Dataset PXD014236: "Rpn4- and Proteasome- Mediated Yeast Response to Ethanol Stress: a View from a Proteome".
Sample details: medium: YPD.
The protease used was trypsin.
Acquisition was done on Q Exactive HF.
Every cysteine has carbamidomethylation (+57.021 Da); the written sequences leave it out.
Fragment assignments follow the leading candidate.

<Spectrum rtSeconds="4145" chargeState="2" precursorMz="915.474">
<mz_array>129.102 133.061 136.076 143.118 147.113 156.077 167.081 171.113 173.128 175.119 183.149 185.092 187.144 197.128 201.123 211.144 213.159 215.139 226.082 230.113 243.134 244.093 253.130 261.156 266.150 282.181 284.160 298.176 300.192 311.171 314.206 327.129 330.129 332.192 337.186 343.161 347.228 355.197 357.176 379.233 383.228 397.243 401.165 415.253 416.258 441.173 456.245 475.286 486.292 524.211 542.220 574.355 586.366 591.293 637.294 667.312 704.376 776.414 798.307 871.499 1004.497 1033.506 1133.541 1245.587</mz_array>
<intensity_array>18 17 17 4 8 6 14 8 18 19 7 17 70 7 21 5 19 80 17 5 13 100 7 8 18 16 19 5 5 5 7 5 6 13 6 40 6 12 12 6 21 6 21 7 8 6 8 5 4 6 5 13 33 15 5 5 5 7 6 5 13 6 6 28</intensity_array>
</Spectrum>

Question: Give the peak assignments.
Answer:
147.11,y1 +K
261.16,y2 +N
332.19,y3 +A
591.29,y5 +CV
704.38,y6 +L
1033.51,y9 +NNT
1245.59,y11 +PD
215.14,b2 +TL
314.21,b3 +V
129.10,y1-H2O
197.13,b2-H2O
383.23,b4-H2O
187.14,a2
282.18,int. LAP
300.19,int. LVS
327.13,int. PDN
441.17,int. PDNN
542.22,int. PDNNT

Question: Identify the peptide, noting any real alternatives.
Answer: TLVSLAPDNNTLCVANK
Match probability: 99%
Alternative assignments: none

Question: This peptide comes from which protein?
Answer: DNA polymerase alpha-binding protein (CTF4, Q01454), residues 16 to 32.